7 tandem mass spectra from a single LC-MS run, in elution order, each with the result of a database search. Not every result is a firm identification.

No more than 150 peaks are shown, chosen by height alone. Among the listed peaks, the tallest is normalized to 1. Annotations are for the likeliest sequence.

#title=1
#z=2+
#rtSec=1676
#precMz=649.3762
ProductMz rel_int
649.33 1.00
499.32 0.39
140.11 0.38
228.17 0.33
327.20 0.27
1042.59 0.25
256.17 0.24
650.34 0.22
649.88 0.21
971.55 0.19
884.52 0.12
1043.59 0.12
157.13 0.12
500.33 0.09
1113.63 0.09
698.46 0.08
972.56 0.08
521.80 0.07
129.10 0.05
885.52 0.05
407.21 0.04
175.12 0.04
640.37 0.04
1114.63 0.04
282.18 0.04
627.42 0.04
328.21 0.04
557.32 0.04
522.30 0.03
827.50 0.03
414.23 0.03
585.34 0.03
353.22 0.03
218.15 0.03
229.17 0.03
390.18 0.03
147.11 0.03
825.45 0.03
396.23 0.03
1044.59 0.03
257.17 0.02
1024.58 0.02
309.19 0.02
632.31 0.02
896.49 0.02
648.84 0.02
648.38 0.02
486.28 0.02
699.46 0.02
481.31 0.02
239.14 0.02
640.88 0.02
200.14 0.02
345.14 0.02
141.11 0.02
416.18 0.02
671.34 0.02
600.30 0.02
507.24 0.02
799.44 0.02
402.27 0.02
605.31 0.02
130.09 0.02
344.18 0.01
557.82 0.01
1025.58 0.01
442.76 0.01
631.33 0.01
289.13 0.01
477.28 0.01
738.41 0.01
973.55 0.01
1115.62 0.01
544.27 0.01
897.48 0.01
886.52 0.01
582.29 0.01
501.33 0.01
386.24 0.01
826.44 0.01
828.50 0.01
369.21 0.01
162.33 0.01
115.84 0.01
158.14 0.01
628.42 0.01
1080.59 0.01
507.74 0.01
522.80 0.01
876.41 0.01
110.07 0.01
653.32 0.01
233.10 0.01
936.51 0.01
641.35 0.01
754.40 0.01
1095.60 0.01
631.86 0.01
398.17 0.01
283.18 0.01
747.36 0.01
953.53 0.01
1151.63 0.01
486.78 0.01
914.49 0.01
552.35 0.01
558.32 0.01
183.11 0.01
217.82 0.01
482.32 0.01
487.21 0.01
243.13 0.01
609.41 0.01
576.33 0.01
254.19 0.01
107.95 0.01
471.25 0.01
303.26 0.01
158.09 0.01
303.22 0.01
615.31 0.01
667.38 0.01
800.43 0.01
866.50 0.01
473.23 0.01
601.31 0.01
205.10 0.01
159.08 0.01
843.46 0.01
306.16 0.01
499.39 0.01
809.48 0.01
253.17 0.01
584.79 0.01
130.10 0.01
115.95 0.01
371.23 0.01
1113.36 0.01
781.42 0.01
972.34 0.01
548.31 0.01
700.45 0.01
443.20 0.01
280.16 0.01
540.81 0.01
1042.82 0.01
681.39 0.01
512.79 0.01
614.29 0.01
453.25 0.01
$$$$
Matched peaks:
129.10 y1-H2O
130.09 y1-NH3
147.11 y1
157.13 a1
158.14 a1 isotope
159.08 internal AS
200.14 y2-H2O
218.15 y2
228.17 a2
229.17 a2 isotope
239.14 b2-NH3
254.19 internal PK(+56.03)-CO
256.17 b2
257.17 b2 isotope
282.18 internal PK(+56.03)
283.18 internal PK(+56.03) isotope
309.19 b3-H2O
327.20 b3
328.21 b3 isotope
345.14 internal ASGE
353.22 internal PK(+56.03)A
386.24 a4
396.23 b4-H2O
402.27 y3
414.23 b4
442.76 y8²⁺
453.25 b5-H2O
471.25 b5
481.31 y4-H2O
482.32 y4-H2O isotope
486.28 y9²⁺
486.78 y9²⁺ isotope
499.32 y4
500.33 y4 isotope
501.33 y4 2nd isotope
512.79 y10-H2O²⁺
521.80 y10²⁺
522.30 y10²⁺ isotope
522.80 y10²⁺ 2nd isotope
540.81 b10²⁺
548.31 y11-H2O²⁺
557.32 y11²⁺
557.82 y11²⁺ isotope
558.32 y11²⁺ 2nd isotope
576.33 b11²⁺
582.29 b6-H2O
600.30 b6
627.42 y5
628.42 y5 isotope
640.37 precursor-H2O²⁺
640.88 precursor-H2O²⁺ isotope
653.32 b7-H2O
671.34 b7
698.46 y6
699.46 y6 isotope
700.45 y6 2nd isotope
781.42 b8-H2O
799.44 b8
809.48 y7-H2O
827.50 y7
828.50 y7 isotope
884.52 y8
885.52 y8 isotope
896.49 b9
897.48 b9 isotope
971.55 y9
972.56 y9 isotope
973.55 y9 2nd isotope
1024.58 y10-H2O
1025.58 y10-H2O isotope
1042.59 y10
1043.59 y10 isotope
1044.59 y10 2nd isotope
1113.63 y11
1114.63 y11 isotope
1151.63 b11
Sequences that fit: {"K(+56.03)AASGEAKPK(+56.03)AK": "90%"}
Intensity explained: 58%

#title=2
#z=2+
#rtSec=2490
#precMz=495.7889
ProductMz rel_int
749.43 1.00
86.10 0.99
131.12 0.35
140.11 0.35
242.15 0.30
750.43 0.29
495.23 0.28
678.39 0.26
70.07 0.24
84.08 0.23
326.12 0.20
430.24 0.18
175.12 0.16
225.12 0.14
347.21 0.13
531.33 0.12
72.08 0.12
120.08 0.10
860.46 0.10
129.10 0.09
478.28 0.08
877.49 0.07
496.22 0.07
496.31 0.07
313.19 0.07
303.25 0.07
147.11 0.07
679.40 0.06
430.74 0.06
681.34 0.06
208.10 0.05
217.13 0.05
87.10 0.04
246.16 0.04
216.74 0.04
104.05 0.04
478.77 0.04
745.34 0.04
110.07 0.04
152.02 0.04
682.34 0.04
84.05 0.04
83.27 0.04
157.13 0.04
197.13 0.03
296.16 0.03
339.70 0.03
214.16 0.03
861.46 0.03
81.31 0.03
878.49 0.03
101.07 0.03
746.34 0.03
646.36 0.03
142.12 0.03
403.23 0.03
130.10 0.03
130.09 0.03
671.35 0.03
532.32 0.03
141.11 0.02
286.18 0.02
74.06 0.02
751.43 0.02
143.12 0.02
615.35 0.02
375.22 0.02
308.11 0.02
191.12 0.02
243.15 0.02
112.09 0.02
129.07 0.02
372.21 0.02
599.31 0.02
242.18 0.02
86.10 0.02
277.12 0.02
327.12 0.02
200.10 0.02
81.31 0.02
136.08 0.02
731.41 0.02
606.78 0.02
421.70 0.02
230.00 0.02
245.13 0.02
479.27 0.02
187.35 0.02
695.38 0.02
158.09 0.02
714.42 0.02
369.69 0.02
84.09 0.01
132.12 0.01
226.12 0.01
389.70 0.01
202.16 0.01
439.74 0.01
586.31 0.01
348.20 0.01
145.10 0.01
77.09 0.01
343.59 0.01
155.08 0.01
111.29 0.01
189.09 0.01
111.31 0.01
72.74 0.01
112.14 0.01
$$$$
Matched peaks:
74.06 T immonium
84.05 Q-NH3 immonium
86.10 L/I immonium
87.10 L/I immonium isotope
101.07 Q immonium
112.09 R-NH3 immonium
120.08 F immonium
158.09 y1-NH3
175.12 y1
200.10 internal QA
214.16 a2
225.12 b2-NH3
242.15 b2
243.15 b2 isotope
246.16 y2
286.18 internal K(+56.03)T
296.16 b3-NH3
313.19 b3
339.70 y5²⁺
347.21 y3
375.22 y6²⁺
403.23 internal AFK(+56.03)
430.24 y7-H2O²⁺
430.74 y7-H2O²⁺ isotope
531.33 y4
532.32 y4 isotope
678.39 y5
679.40 y5 isotope
749.43 y6
750.43 y6 isotope
751.43 y6 2nd isotope
860.46 y7-NH3
861.46 y7-NH3 isotope
877.49 y7
878.49 y7 isotope
Sequences that fit: {"LQAFK(+56.03)TAR": "90%"}
Intensity explained: 56% | Protein: Isoform 3 of Methenyltetrahydrofolate synthase domain-containing protein (MTHFSD, Q2M296-3)

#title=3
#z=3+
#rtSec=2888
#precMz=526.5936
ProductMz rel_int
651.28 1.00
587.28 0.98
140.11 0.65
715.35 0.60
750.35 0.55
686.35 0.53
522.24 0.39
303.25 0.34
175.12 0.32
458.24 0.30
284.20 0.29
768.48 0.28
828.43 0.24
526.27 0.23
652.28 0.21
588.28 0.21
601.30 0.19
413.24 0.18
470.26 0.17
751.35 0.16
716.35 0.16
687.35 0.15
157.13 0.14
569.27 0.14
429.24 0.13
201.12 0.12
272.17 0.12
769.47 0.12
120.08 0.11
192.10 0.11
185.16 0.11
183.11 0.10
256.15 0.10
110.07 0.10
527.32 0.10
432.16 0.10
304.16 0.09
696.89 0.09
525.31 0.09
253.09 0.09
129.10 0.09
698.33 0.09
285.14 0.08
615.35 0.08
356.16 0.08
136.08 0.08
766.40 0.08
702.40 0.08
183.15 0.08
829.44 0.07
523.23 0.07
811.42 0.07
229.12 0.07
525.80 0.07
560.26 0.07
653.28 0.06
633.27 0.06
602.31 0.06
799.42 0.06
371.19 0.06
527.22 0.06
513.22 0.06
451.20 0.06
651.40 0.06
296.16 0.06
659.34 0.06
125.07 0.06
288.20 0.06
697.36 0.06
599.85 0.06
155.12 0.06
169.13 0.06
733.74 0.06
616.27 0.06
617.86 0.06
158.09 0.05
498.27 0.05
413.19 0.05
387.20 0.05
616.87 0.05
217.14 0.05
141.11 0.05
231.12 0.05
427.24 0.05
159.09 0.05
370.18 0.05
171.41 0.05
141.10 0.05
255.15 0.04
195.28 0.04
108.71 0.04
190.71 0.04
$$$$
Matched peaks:
158.09 y1-NH3
175.12 y1
284.20 b2
304.16 y2
371.19 internal K(+56.03)EG
387.20 y3-CH4SO
413.24 b3
432.16 internal EGMN
451.20 y3
458.24 y4-CH4SO
470.26 b4
522.24 y4
523.23 y4 isotope
587.28 y5-CH4SO
588.28 y5-CH4SO isotope
601.30 b5
602.31 b5 isotope
633.27 y5-H2O
651.28 y5
652.28 y5 isotope
653.28 y5 2nd isotope
686.35 y6-CH4SO
687.35 a6
715.35 b6
716.35 b6 isotope
750.35 y6
751.35 y6 isotope
828.43 b7
829.44 b7 isotope
Sequences that fit: {"VK(+56.03)EGMNIVEAM(+15.99)ER": "65%"}

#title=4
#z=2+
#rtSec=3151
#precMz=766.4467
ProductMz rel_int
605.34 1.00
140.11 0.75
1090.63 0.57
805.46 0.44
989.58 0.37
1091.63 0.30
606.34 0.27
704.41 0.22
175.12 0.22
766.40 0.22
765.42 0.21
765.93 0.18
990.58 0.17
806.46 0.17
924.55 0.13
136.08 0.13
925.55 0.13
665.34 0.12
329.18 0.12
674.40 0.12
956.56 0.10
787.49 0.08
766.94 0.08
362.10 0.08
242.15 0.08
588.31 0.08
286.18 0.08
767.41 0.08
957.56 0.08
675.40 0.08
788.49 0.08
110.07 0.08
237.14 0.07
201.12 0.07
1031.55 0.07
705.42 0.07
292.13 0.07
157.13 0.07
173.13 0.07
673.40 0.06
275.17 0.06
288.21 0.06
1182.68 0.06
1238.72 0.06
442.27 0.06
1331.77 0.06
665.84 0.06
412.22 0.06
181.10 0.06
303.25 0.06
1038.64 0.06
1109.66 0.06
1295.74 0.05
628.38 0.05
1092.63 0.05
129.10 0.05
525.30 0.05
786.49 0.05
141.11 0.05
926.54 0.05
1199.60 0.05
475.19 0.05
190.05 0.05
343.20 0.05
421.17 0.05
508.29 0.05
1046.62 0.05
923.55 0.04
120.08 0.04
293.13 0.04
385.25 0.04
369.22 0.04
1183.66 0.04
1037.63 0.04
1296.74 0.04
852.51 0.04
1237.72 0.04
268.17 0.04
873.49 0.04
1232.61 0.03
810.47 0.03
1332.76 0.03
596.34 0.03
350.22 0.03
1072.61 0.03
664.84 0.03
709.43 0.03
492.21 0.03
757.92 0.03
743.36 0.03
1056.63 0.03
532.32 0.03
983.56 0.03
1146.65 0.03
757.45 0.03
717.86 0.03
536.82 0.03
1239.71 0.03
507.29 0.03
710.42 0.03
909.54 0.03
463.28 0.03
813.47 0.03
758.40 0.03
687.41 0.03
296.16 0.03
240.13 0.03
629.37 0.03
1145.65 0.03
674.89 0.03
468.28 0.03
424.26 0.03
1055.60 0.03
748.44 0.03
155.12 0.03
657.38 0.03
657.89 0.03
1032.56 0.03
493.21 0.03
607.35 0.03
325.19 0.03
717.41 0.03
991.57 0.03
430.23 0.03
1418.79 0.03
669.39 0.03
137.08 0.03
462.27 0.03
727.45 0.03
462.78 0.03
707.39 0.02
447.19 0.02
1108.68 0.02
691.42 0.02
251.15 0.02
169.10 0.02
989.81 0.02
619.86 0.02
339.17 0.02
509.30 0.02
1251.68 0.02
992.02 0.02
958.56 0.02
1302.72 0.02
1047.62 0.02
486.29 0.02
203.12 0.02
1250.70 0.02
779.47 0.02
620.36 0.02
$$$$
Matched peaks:
136.08 Y immonium
137.08 Y immonium isotope
173.13 a2
175.12 y1
201.12 b2
240.13 b3-H2O
242.15 internal GK(+56.03)
268.17 internal K(+56.03)T-H2O
286.18 internal K(+56.03)T
288.21 y2
329.18 internal SGK(+56.03)
343.20 internal GK(+56.03)T
385.25 internal K(+56.03)TV
424.26 b4-H2O
430.23 internal SGK(+56.03)T
442.27 b4
486.29 y8-H2O²⁺
508.29 y4
525.30 b5-H2O
536.82 y9-H2O²⁺
588.31 y5-NH3
605.34 y5
606.34 y5 isotope
607.35 y5 2nd isotope
657.38 y11-H2O²⁺
657.89 y11-H2O²⁺ isotope
704.41 y6
705.42 y6 isotope
709.43 b6-H2O
757.45 precursor-H2O²⁺
805.46 y7
806.46 y7 isotope
810.47 b7-H2O
909.54 b8-H2O
989.58 y8
990.58 y8 isotope
1072.61 y9-H2O
1090.63 y9
1091.63 y9 isotope
1092.63 y9 2nd isotope
1331.77 y11
Sequences that fit: {"LSGK(+56.03)TK(+56.03)TVPGYLR": "90%"}
Intensity explained: 47% | Protein: Multivesicular body subunit 12A (MVB12A, Q96EY5)

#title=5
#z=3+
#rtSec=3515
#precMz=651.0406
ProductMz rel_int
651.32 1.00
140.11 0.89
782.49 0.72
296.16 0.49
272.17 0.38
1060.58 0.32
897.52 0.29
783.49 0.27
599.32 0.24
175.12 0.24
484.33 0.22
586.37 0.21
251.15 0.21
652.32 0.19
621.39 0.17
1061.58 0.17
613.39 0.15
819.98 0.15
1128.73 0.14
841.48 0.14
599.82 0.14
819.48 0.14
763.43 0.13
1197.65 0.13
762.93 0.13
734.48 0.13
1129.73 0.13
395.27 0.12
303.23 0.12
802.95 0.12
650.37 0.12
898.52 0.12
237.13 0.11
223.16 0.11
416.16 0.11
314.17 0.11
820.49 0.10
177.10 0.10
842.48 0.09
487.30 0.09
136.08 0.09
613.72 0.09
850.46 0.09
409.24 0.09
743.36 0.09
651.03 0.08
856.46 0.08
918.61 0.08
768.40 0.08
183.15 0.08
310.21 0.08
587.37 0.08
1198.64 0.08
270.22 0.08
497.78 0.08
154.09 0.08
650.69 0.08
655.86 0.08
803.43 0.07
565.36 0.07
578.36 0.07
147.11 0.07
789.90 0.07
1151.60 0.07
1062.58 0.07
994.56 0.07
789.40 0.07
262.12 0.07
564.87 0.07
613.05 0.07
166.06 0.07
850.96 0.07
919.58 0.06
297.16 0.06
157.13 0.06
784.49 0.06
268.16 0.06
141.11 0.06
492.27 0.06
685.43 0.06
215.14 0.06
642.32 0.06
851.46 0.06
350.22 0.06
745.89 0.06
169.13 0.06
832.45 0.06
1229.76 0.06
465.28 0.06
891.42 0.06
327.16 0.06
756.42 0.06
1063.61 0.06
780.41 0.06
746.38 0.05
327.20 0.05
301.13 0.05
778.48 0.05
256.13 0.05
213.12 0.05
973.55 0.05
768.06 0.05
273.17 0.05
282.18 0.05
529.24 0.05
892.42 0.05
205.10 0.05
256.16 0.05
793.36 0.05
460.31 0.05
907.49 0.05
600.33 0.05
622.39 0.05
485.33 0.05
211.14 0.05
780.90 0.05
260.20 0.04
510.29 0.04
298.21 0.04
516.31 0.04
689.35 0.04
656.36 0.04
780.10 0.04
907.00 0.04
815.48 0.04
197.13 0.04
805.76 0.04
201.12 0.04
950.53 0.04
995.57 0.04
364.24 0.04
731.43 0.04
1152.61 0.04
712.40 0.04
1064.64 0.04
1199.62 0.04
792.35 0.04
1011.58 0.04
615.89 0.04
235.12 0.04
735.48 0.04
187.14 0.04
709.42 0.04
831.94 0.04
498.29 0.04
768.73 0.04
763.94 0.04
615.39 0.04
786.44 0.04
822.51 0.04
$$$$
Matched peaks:
136.08 Y immonium
175.12 y1
296.16 b2-H2O
297.16 b2-H2O isotope
314.17 b2
364.24 internal LLH
409.24 b3-H2O
416.16 internal HYD
465.28 internal TLLH
487.30 y3
510.29 b4-H2O
529.24 internal LHYD
586.37 y4
599.32 y9²⁺
599.82 y9²⁺ isotope
655.86 y10²⁺
656.36 y10²⁺ isotope
685.43 y5
712.40 y11²⁺
762.93 y12²⁺
763.43 y12²⁺ isotope
763.94 y12²⁺ 2nd isotope
782.49 y6
783.49 y6 isotope
819.48 y13²⁺
819.98 y13²⁺ isotope
897.52 y7
898.52 y7 isotope
1060.58 y8
1061.58 y8 isotope
1062.58 y8 2nd isotope
1151.60 b9-H2O
1152.61 b9-H2O isotope
1197.65 y9
Sequences that fit: {"EK(+56.03)LTLLHYDPVVK(+56.03)QR": "90%"}
Intensity explained: 33% | Protein: Large ribosomal subunit protein bL33m (MRPL33, O75394)

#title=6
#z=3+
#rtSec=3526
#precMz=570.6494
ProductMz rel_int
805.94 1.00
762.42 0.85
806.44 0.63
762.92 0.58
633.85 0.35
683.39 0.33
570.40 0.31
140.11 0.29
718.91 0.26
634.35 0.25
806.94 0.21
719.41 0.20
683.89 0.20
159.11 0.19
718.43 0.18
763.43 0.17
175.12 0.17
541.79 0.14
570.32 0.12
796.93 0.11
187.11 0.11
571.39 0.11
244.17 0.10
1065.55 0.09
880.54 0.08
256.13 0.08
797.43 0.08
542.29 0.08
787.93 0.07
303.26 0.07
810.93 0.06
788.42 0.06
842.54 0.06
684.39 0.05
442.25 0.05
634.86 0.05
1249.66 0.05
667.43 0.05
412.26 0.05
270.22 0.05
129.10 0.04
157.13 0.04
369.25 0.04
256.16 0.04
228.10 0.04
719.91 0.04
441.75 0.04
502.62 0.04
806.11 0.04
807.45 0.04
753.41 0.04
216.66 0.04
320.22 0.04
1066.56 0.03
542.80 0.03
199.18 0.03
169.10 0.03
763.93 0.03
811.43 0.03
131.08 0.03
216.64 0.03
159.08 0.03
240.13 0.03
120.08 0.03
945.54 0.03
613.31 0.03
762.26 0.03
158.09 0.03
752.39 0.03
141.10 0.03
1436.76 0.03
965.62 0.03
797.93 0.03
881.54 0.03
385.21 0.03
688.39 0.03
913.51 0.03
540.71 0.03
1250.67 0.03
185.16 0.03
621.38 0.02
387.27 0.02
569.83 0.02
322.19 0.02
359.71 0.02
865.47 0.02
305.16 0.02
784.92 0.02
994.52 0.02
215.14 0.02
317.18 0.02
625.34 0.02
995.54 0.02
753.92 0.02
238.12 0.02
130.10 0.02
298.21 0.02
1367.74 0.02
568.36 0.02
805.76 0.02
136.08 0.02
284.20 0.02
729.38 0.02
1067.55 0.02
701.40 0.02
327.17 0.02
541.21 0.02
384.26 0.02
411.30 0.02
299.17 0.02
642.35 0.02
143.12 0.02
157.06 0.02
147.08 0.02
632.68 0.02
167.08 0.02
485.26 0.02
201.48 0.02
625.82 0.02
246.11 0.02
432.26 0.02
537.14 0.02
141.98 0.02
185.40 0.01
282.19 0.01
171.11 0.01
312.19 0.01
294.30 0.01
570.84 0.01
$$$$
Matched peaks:
120.08 F immonium
131.08 internal SA-CO
136.08 Y immonium
143.12 internal AV-CO
158.09 y1-NH3
159.08 internal SA
159.11 a2
169.10 b2-H2O
171.11 internal AV
175.12 y1
187.11 b2
228.10 internal SSA-H2O
246.11 internal SSA
256.13 b3-H2O
256.16 internal K(+56.03)A
284.20 internal VK(+56.03)
305.16 y2-NH3
322.19 y2
327.17 b4-H2O
385.21 y5²⁺
441.75 y6²⁺
485.26 y3
541.79 y8²⁺
542.29 y8²⁺ isotope
542.80 y8²⁺ 2nd isotope
613.31 y4
625.34 y9-NH3²⁺
633.85 y9²⁺
634.35 y9²⁺ isotope
634.86 y9²⁺ 2nd isotope
683.39 y10²⁺
683.89 y10²⁺ isotope
684.39 y10²⁺ 2nd isotope
718.91 y11²⁺
719.41 y11²⁺ isotope
719.91 y11²⁺ 2nd isotope
752.39 y5-NH3
753.41 y12-H2O²⁺
762.42 y12²⁺
762.92 y12²⁺ isotope
763.43 y12²⁺ 2nd isotope
763.93 y12²⁺ 3rd isotope
796.93 y13-H2O²⁺
797.43 y13-H2O²⁺ isotope
797.93 y13-H2O²⁺ 2nd isotope
805.94 y13²⁺
806.44 y13²⁺ isotope
806.94 y13²⁺ 2nd isotope
807.45 y13²⁺ 3rd isotope
865.47 y6-NH3
994.52 y7-NH3
1065.55 y8-NH3
1066.56 y8-NH3 isotope
1249.66 y9-NH3
1250.67 y9-NH3 isotope
Sequences that fit: {"VSSAVK(+56.03)AELRQYFR": "90%"}
Intensity explained: 70% | Protein: Serine/threonine-protein phosphatase 2A 65 kDa regulatory subunit A alpha isoform (PPP2R1A, P30153)

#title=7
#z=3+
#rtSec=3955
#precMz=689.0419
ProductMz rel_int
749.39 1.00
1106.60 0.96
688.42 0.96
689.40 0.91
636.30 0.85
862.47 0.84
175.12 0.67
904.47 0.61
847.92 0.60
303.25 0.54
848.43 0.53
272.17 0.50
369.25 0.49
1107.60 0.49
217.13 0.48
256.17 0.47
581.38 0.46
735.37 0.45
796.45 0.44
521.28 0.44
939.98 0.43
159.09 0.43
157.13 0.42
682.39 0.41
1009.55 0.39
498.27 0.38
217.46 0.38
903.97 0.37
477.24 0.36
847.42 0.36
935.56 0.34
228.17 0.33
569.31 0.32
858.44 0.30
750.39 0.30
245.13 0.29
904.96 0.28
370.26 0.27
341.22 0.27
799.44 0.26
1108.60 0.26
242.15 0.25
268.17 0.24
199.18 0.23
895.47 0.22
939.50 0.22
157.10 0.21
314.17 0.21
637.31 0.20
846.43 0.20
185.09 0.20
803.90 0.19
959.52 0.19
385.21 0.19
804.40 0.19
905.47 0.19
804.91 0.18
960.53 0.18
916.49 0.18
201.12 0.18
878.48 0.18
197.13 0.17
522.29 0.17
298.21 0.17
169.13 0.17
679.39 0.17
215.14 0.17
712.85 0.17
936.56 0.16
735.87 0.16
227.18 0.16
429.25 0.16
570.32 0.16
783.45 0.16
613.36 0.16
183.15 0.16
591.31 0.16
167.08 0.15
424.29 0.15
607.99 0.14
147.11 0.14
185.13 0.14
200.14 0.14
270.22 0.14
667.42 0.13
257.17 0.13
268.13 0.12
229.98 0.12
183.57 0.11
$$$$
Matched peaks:
157.10 b2
175.12 y1
242.15 b5²⁺
341.22 b3
385.21 internal AK(+56.03)E
521.28 y4
522.29 y4 isotope
636.30 y5
637.31 y5 isotope
667.42 b6
749.39 y6
750.39 y6 isotope
796.45 b7
799.44 b14-H2O²⁺
862.47 y7
959.52 b8
960.53 b8 isotope
1009.55 y8
1106.60 y9
1107.60 y9 isotope
1108.60 y9 2nd isotope
Sequences that fit: {"VGK(+56.03)AAK(+56.03)EYPFILDAFQR": "70%"}

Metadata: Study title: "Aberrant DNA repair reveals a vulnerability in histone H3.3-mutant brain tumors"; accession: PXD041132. The sample comes from Homo sapiens. Protease used: trypsin. The instrument was Q Exactive HF, and the fragmentation method was HCD.